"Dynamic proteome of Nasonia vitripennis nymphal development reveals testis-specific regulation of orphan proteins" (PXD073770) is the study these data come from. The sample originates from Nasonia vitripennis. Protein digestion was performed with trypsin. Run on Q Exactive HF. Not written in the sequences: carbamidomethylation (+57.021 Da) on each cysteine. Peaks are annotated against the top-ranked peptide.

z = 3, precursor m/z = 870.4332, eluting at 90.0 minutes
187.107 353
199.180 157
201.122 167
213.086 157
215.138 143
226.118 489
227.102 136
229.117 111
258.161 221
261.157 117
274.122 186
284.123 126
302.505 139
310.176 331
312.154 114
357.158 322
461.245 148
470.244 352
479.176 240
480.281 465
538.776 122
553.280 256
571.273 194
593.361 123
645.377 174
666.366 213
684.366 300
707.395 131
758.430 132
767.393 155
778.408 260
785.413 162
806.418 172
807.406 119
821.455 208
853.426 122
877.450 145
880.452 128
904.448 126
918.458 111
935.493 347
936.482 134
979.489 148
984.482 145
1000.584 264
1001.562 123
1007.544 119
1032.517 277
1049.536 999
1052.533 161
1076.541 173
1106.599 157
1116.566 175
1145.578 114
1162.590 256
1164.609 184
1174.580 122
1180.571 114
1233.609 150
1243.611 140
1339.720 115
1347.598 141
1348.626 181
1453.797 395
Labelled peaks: y2 +YK at 310.176, y4 +GL at 480.281, y5 +I at 593.361, y7 +NN at 821.455, y8 +N at 935.493, y9 +N at 1049.536, b3 +DVP at 312.154, y8-NH3 at 918.458, y9-NH3 at 1032.517, y10-NH3 at 1145.578, y16-NH3^2 at 904.448, y19-H2O^2 at 1076.541, b8-H2O at 880.452, b11-H2O at 1243.611, a2 at 187.107, internal-PQM at 357.158, internal-PQMI at 470.244, internal-TFDD at 479.176
Ranked matches: {"DVPQMITITFDDAINNNNIGLYK": "90%"}
Formula: C115H181N29O38S
Theoretical neutral mass: 2608.2843 Da
Intensity explained: 38%
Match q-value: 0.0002
Residues whose order the peaks leave open: D1-P3, Q4-I14, G20-L21, Y22-K23